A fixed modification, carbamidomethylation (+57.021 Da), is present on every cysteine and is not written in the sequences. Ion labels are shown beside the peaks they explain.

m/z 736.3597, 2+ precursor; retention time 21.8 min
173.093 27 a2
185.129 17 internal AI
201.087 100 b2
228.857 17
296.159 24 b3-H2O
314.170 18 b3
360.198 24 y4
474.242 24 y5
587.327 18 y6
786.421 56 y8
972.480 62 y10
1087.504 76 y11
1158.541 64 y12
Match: EAIADGEAQLNGAGR - 99%
Modified residues: none
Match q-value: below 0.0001
Neutral mass: 1470.705 Da

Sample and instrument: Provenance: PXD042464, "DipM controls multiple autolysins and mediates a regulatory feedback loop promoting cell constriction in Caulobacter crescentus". Sample organism: Caulobacter vibrioides. Experimental condition: strain: NA1000 derivative; material: cells; extract: anti-FLAG co-immunoprecipitation after formaldehyde crosslinking. Enzyme: trypsin. Precursors were fragmented using HCD; instrument: Q Exactive Plus.